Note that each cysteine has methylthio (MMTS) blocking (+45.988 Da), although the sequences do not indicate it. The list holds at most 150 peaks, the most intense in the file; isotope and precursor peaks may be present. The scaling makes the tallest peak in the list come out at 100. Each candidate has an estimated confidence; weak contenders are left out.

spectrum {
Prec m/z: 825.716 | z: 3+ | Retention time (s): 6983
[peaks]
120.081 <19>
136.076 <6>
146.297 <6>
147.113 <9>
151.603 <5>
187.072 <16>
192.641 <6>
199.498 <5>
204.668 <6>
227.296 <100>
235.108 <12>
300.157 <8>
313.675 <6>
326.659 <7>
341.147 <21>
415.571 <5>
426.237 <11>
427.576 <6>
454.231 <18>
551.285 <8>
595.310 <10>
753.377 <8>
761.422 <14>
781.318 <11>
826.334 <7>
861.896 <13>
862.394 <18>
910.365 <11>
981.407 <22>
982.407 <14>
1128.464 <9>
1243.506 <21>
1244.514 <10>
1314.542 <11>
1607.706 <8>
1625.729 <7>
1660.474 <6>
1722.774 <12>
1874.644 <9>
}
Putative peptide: DAIPENLPPLTADFAEDK(+27.99)DVCK [70%]
Matched peaks:
m/z 147.113: y1 +K
m/z 781.318: y6
m/z 910.365: y7 +E
m/z 981.407: y8 +A
m/z 1128.464: y9 +F
m/z 1243.506: y10 +D
m/z 1314.542: y11 +A
m/z 1625.729: y14 +PLT
m/z 1722.774: y15 +P
m/z 861.896: y15++
m/z 187.072: b2 +DA
m/z 300.157: b3 +I
m/z 753.377: b7
m/z 1607.706: y14-H2O
m/z 341.147: internal-PEN
m/z 454.231: internal-IPEN
m/z 551.285: internal-PENLP
m/z 595.310: internal-PPLTAD
m/z 120.081: imm. F
m/z 862.394: y15++ isotope
m/z 982.407: y8 isotope
m/z 1244.514: y10 isotope

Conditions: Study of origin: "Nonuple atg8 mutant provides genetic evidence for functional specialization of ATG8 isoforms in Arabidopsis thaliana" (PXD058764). Taxonomy: Arabidopsis thaliana. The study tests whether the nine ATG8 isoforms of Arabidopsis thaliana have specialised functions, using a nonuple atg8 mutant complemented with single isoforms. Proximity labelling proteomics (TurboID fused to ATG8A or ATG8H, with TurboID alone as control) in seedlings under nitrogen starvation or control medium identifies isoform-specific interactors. Conditions of this sample: strain: Col-0; material: seedlings, 7-day-old; extract: streptavidin pull-down of biotinylated proteins, on-bead trypsin digest. Enzyme used for proteolysis: trypsin. Run on Orbitrap Exploris 480, fragmented with HCD.